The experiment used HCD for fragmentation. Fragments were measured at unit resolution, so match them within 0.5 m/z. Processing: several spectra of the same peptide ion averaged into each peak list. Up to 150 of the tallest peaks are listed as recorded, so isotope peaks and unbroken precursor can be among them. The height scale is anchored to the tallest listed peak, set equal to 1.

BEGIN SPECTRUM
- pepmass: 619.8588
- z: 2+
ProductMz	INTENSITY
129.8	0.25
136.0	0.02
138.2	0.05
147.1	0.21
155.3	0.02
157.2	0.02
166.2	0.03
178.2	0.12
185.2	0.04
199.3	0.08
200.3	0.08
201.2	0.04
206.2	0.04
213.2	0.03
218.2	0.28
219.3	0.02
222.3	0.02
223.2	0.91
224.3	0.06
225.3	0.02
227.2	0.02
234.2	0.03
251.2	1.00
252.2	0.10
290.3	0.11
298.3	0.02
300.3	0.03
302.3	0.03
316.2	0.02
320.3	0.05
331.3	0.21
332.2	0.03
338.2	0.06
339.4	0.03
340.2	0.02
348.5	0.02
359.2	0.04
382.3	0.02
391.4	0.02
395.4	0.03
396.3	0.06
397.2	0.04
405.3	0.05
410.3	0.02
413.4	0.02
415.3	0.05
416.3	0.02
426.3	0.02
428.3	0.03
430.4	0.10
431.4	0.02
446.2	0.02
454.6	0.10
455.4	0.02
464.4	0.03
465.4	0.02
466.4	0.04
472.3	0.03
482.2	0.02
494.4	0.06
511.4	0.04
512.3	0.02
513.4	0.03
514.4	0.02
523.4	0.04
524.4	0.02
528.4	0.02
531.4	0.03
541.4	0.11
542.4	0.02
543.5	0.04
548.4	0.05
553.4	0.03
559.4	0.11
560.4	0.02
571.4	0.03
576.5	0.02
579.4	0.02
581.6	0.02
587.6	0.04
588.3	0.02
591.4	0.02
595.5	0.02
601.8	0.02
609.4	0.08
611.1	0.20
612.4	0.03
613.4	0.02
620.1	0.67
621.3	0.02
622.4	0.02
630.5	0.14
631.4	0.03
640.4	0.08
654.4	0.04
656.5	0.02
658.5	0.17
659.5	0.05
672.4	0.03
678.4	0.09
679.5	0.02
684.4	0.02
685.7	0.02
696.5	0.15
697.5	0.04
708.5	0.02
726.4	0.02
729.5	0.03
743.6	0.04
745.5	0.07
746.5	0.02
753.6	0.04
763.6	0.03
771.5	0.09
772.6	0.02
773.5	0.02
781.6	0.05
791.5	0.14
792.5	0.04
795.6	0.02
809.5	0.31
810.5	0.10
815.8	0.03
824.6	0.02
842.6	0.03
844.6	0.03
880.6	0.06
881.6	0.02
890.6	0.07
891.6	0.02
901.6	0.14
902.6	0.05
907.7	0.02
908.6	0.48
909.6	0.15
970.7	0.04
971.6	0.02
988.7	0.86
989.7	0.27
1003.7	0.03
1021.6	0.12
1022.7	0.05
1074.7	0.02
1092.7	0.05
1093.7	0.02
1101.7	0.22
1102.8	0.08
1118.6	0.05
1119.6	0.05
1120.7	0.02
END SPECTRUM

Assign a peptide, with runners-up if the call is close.
HLSGVDSLVIAK
Assignment confidence: secure

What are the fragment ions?
y1+ = 147.1 | y2+ = 218.2 | y3+ = 331.3 | y4+ = 430.4 | y5+ = 543.5 | y6+ = 630.5 | y7+ = 745.5 | y8+ = 844.6 | y9+ = 901.6 | y10+ = 988.7 | y11+ = 1101.7 | b2+ = 251.2 | b3+ = 338.2 | b5+ = 494.4 | b6+ = 609.4 | b7+ = 696.5 | b8+ = 809.5 | b9+ = 908.6 | b10+ = 1021.6 | b11+ = 1092.7 | y2-H2O+ = 200.3 | y6-H2O+ = 612.4 | y10-H2O+ = 970.7 | b3-H2O+ = 320.3 | b6-H2O+ = 591.4 | b7-H2O+ = 678.4 | b8-H2O+ = 791.5 | b9-H2O+ = 890.6 | b10-H2O+ = 1003.7 | a2+ = 223.2 | a5+ = 466.4 | precursor-H2O++ = 611.1 | y4+ M+1 = 431.4 | y6+ M+1 = 631.4 | b7-H2O+ M+1 = 679.5 | b7+ M+1 = 697.5 | y7+ M+1 = 746.5 | b8-H2O+ M+1 = 792.5 | b8+ M+1 = 810.5 | b9-H2O+ M+1 = 891.6 | y9+ M+1 = 902.6 | b9+ M+1 = 909.6 | y10+ M+1 = 989.7 | b10+ M+1 = 1022.7 | b11+ M+1 = 1093.7 | y11+ M+1 = 1102.8